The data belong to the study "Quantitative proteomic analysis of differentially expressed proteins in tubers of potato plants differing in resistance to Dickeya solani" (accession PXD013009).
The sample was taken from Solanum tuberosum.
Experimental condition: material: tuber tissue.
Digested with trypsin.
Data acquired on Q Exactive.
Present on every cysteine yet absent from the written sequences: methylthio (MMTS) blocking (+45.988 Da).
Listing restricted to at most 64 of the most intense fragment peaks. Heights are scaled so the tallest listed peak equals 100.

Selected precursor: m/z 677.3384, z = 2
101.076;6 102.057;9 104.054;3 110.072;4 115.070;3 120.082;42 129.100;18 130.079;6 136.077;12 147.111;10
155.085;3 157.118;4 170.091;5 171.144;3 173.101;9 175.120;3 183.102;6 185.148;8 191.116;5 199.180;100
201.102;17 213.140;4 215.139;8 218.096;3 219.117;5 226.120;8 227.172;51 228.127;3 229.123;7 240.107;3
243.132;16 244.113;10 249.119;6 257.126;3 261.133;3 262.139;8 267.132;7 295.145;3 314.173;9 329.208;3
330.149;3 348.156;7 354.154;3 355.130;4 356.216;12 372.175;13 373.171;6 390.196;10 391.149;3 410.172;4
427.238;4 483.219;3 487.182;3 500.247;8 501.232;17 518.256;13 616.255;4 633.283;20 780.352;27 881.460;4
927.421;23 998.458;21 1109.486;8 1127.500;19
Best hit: LLEAFFDQQDK
Estimated confidence: 99%
Modifications: none; Error: +0.7 ppm; Share of listed intensity explained: 67%; Bonds covered: 9 of 10; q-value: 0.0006; Precursor neutral mass: 1352.662 Da
Peak assignments:
101.076;6 [?] 102.057;9 [?] 104.054;3 [?] 110.072;4 [?] 115.070;3 [?] 120.082;42 [immonium F] 129.100;18 [?] 130.079;6 [?] 136.077;12 [?] 147.111;10 [y1]
155.085;3 [?] 157.118;4 [?] 170.091;5 [?] 171.144;3 [?] 173.101;9 [?] 175.120;3 [?] 183.102;6 [?] 185.148;8 [?] 191.116;5 [?] 199.180;100 [a2]
201.102;17 [?] 213.140;4 [?] 215.139;8 [internal LE-28] 218.096;3 [?] 219.117;5 [?] 226.120;8 [?] 227.172;51 [b2] 228.127;3 [?] 229.123;7 [?] 240.107;3 [?]
243.132;16 [internal LE] 244.113;10 [?] 249.119;6 [?] 257.126;3 [internal QQ] 261.133;3 [?] 262.139;8 [y2] 267.132;7 [?] 295.145;3 [internal FF] 314.173;9 [internal LEA] 329.208;3 [?]
330.149;3 [?] 348.156;7 [internal EAF] 354.154;3 [?] 355.130;4 [?] 356.216;12 [b3] 372.175;13 [?] 373.171;6 [y3-17] 390.196;10 [y3] 391.149;3 [?] 410.172;4 [internal FFD]
427.238;4 [?] 483.219;3 [?] 487.182;3 [?] 500.247;8 [y4-18] 501.232;17 [y4-17] 518.256;13 [y4] 616.255;4 [y5-17] 633.283;20 [y5] 780.352;27 [y6] 881.460;4 [?]
927.421;23 [y7] 998.458;21 [y8] 1109.486;8 [y9-18] 1127.500;19 [y9]